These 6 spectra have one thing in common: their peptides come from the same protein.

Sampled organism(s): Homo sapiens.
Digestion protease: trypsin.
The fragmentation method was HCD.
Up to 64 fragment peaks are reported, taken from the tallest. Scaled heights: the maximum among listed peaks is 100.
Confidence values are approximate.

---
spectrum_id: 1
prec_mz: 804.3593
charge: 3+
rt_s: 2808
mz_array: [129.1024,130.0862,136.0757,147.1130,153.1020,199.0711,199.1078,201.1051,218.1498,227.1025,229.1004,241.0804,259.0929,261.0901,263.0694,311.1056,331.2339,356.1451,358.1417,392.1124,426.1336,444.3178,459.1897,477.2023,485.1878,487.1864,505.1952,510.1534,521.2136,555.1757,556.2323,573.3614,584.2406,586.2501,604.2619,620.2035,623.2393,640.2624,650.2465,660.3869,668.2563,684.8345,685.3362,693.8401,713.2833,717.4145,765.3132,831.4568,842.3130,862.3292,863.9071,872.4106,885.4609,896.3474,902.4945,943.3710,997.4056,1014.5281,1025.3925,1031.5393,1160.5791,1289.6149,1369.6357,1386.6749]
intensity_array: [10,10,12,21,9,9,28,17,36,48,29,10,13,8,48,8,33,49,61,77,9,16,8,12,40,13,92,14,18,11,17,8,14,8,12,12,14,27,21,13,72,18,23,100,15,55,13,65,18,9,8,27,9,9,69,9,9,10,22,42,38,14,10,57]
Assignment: M(+15.99)DELYPMEPEEEANGSEILAK (0.99)
Peak identities: 147.1130 [y1]; 218.1498 [y2]; 331.2339 [y3]; 444.3178 [y4]; 573.3614 [y5]; 660.3869 [y6]; 717.4145 [y7]; 831.4568 [y8]; 902.4945 [y9]; 1031.5393 [y10]; 1160.5791 [y11]; 1289.6149 [y12]; 1386.6749 [y13]; 693.8401 [y13^2]; 872.4106 [y16^2]; 263.0694 [b2]; 392.1124 [b3]; 505.1952 [b4]; 668.2563 [b5]; 765.3132 [b6]; 896.3474 [b7]; 1025.3925 [b8]; 129.1024 [y1-18]; 130.0862 [y1-17]; 885.4609 [y9-17]; 1369.6357 [y13-17]; 684.8345 [y13-18^2]; 199.0711 [b2-64]; 487.1864 [b4-18]; 604.2619 [b5-64]; 650.2465 [b5-18]; 477.2023 [a4]; 640.2624 [a5]; 997.4056 [a8]; 199.1078 [internal EP-28]; 201.1051 [internal PM-28]; 227.1025 [internal EP]; 229.1004 [internal PM]; 241.0804 [internal EE-18]; 259.0929 [internal EE]; 261.0901 [internal ME]; 356.1451 [internal EPE]; 358.1417 [internal PME]; 485.1878 [internal EPEE]; 584.2406 [internal PMEPE]; 713.2833 [internal PMEPEE]; 136.0757 [immonium Y]; 685.3362 [y13-18^2 13C]

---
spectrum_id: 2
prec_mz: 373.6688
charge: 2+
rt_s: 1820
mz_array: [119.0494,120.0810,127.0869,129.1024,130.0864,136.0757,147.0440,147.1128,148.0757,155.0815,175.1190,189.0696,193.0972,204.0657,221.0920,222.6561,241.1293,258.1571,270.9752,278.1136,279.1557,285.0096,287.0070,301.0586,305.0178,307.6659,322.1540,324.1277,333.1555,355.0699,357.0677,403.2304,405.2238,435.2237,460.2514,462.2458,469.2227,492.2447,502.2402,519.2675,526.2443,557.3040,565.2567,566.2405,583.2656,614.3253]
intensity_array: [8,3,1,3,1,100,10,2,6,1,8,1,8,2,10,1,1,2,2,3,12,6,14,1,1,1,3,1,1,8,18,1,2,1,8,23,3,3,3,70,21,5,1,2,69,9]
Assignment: YGGFM(+15.99)R (0.99)
Peak identities: 175.1190 [y1]; 322.1540 [y2]; 469.2227 [y3]; 526.2443 [y4]; 583.2656 [y5]; 221.0920 [b2]; 278.1136 [b3]; 258.1571 [y2-64]; 405.2238 [y3-64]; 462.2458 [y4-64]; 519.2675 [y5-64]; 566.2405 [y5-17]; 193.0972 [a2]; 120.0810 [immonium F]; 136.0757 [immonium Y]

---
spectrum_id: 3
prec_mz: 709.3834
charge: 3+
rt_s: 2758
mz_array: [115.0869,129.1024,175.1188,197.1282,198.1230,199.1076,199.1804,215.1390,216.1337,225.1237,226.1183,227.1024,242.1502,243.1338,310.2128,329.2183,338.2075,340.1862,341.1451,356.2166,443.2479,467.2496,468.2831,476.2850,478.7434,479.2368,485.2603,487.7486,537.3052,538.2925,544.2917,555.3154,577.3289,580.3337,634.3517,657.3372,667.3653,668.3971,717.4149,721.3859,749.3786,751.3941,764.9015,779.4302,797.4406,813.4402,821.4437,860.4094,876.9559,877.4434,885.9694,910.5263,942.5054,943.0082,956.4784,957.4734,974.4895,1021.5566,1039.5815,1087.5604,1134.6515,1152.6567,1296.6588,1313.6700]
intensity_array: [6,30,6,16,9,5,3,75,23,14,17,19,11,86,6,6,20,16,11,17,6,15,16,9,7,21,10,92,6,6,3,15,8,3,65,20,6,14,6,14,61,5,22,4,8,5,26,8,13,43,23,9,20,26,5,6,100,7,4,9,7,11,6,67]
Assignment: ELLQ(+0.98)LSKPELPQDGTSTLR (0.99)
Peak identities: 175.1188 [y1]; 476.2850 [y4]; 577.3289 [y5]; 634.3517 [y6]; 749.3786 [y7]; 877.4434 [y8]; 974.4895 [y9]; 487.7486 [y9^2]; 544.2917 [y10^2]; 1313.6700 [y12]; 657.3372 [y12^2]; 721.3859 [y13^2]; 764.9015 [y14^2]; 821.4437 [y15^2]; 885.9694 [y16^2]; 942.5054 [y17^2]; 243.1338 [b2]; 356.2166 [b3]; 485.2603 [b4]; 910.5263 [b8]; 1152.6567 [b10]; 860.4094 [y8-17]; 956.4784 [y9-18]; 957.4734 [y9-17]; 478.7434 [y9-18^2]; 479.2368 [y9-17^2]; 876.9559 [y16-18^2]; 225.1237 [b2-18]; 338.2075 [b3-18]; 467.2496 [b4-18]; 580.3337 [b5-18]; 667.3653 [b6-18]; 1021.5566 [b9-18]; 1134.6515 [b10-18]; 215.1390 [a2]; 198.1230 [internal PQ-28]; 199.1076 [internal PE-28]; 216.1337 [internal SK]; 226.1183 [internal PQ]; 227.1024 [internal PE]; 329.2183 [internal LSK]; 340.1862 [internal PEL]; 341.1451 [internal PQD]; 443.2479 [internal LQ(+0.98)LS]; 468.2831 [internal KPEL]; 943.0082 [y17^2 13C]

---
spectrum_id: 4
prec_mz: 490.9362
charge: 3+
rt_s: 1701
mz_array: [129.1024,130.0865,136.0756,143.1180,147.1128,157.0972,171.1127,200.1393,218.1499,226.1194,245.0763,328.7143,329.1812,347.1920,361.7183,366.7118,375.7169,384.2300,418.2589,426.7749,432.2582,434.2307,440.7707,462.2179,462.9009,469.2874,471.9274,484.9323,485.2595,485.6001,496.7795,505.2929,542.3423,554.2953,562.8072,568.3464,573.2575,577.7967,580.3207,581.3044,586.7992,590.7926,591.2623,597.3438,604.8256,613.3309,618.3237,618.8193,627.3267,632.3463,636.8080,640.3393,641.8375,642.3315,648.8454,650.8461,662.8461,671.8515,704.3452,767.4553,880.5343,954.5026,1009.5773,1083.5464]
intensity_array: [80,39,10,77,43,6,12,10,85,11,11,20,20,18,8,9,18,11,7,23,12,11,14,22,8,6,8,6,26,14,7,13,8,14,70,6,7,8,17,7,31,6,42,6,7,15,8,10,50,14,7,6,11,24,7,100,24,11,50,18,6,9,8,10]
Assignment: GLKRSPQLEDEAK (0.99)
Peak identities: 147.1128 [y1]; 218.1499 [y2]; 347.1920 [y3]; 462.2179 [y4]; 591.2623 [y5]; 704.3452 [y6]; 586.7992 [y10^2]; 650.8461 [y11^2]; 434.2307 [y11^3]; 471.9274 [y12^3]; 171.1127 [b2]; 542.3423 [b5]; 767.4553 [b7]; 384.2300 [b7^2]; 880.5343 [b8]; 440.7707 [b8^2]; 1009.5773 [b9]; 505.2929 [b9^2]; 562.8072 [b10^2]; 627.3267 [b11^2]; 662.8461 [b12^2]; 129.1024 [y1-18]; 130.0865 [y1-17]; 200.1393 [y2-18]; 329.1812 [y3-18]; 577.7967 [y10-18^2]; 641.8375 [y11-18^2]; 642.3315 [y11-17^2]; 375.7169 [b7-17^2]; 432.2582 [b8-17^2]; 496.7795 [b9-17^2]; 554.2953 [b10-17^2]; 618.3237 [b11-18^2]; 618.8193 [b11-17^2]; 143.1180 [a2]; 484.9323 [prec-18^3]; 485.2595 [prec-17^3]; 226.1194 [internal PQ]; 245.0763 [internal ED]; 469.2874 [internal KRSP]

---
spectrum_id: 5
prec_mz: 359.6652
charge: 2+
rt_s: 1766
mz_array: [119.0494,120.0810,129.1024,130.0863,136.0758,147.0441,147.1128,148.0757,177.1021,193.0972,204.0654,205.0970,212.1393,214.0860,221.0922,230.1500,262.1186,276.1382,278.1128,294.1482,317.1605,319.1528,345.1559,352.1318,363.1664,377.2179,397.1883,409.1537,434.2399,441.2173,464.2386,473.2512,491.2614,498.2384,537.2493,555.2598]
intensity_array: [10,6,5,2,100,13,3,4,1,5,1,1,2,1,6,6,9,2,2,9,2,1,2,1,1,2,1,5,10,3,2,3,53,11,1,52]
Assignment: YGGFM(+15.99)K (0.99)
Peak identities: 147.1128 [y1]; 294.1482 [y2]; 441.2173 [y3]; 498.2384 [y4]; 555.2598 [y5]; 221.0922 [b2]; 278.1128 [b3]; 129.1024 [y1-18]; 130.0863 [y1-17]; 230.1500 [y2-64]; 276.1382 [y2-18]; 377.2179 [y3-64]; 434.2399 [y4-64]; 491.2614 [y5-64]; 193.0972 [a2]; 177.1021 [internal GF-28]; 205.0970 [internal GF]; 262.1186 [internal GGF]; 352.1318 [internal GFM(+15.99)]; 409.1537 [internal GGFM(+15.99)]; 120.0810 [immonium F]; 136.0758 [immonium Y]

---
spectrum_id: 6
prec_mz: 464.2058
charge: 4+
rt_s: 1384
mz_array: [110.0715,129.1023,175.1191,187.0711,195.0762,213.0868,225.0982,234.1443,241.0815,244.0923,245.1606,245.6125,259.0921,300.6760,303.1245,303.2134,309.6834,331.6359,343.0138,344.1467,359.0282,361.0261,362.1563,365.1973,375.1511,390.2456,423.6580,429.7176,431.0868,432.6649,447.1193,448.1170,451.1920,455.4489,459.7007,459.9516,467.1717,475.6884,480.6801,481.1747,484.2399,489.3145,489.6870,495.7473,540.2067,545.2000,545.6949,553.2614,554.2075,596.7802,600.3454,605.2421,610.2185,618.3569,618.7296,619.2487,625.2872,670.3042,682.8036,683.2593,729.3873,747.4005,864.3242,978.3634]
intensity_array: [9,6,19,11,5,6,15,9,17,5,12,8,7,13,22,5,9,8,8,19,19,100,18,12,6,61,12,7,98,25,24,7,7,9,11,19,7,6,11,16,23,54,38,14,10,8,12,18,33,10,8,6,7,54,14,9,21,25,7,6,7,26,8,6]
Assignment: SHHQDGSDNEEEVSKR (0.99)
Peak identities: 175.1191 [y1]; 303.2134 [y2]; 390.2456 [y3]; 489.3145 [y4]; 245.1606 [y4^2]; 618.3569 [y5]; 309.6834 [y5^2]; 747.4005 [y6]; 495.7473 [y8^2]; 553.2614 [y9^2]; 596.7802 [y10^2]; 625.2872 [y11^2]; 682.8036 [y12^2]; 225.0982 [b2]; 362.1563 [b3]; 245.6125 [b4^2]; 605.2421 [b5]; 303.1245 [b5^2]; 331.6359 [b6^2]; 375.1511 [b7^2]; 864.3242 [b8]; 432.6649 [b8^2]; 978.3634 [b9]; 489.6870 [b9^2]; 554.2075 [b10^2]; 618.7296 [b11^2]; 600.3454 [y5-18]; 300.6760 [y5-18^2]; 729.3873 [y6-18]; 365.1973 [y6-18^2]; 429.7176 [y7-18^2]; 344.1467 [b3-18]; 423.6580 [b8-18^2]; 480.6801 [b9-18^2]; 481.1747 [b9-17^2]; 545.2000 [b10-18^2]; 545.6949 [b10-17^2]; 610.2185 [b11-17^2]; 459.7007 [prec-18^4]; 459.9516 [prec-17^4]; 241.0815 [internal EE-18]; 244.0923 [internal QD]; 259.0921 [internal EE]; 110.0715 [immonium H]

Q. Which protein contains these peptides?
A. Proenkephalin-A (PENK, P01210).

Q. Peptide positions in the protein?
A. ELLQLSKPELPQDGTSTLR (67-85), YGGFMK (100-105), MDELYPMEPEEEANGSEILAK (114-134), SHHQDGSDNEEEVSKR (170-185), YGGFMR (186-191), GLKRSPQLEDEAK (192-204).

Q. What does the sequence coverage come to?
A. Residue count: 81 covered of 267 total (30%).